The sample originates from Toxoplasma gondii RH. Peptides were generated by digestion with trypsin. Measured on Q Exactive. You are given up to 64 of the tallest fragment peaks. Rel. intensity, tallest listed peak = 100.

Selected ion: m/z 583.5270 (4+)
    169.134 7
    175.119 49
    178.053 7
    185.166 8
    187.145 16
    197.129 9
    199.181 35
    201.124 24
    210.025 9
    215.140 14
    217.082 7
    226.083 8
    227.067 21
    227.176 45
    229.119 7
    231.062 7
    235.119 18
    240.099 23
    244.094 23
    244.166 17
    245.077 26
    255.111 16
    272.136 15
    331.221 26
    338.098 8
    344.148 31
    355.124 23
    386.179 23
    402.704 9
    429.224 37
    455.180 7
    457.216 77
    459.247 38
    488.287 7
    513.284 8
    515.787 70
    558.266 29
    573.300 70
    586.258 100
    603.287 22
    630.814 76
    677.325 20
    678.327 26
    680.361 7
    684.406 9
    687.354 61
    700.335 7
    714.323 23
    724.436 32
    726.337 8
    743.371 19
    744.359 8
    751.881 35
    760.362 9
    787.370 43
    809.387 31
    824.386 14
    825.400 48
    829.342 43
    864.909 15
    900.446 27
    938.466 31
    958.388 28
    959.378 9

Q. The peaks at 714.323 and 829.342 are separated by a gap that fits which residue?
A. The gap comes to 115.019. The residue that fits is aspartate (D), residue mass 115.027.

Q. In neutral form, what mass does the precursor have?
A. 2330.079 Da, from (m/z − 1.00728) × 4.

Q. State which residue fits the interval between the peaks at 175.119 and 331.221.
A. Spacing 156.102 -> arginine (R), residue mass 156.101.

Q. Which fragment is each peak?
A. 175.119 y1+, 199.181 int IL-CO, 201.124 int LS, 217.082 int SE, 227.067 int DE-H2O, 227.176 int IL, 229.119 int LD, 231.062 int DD, 244.094 int QD, 245.077 int DE, 255.111 b2-NH3+, 272.136 b2+, 331.221 y2+, 344.148 int LDD, 386.179 b3+, 402.704 y6++, 429.224 a4+, 457.216 b4+, 459.247 y7++, 515.787 y8++, 558.266 a5+, 573.300 y9++, 586.258 b5+, 630.814 y10++, 687.354 y11++, 700.335 y5-NH3+, 714.323 b6+, 743.371 y12-NH3++, 751.881 y12++, 787.370 y6-NH3+, 809.387 y13++, 829.342 b7+, 864.909 y14-NH3++, 958.388 b8+

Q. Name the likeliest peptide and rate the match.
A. DRNAEQDELDDILSEQERR
Probability: 99%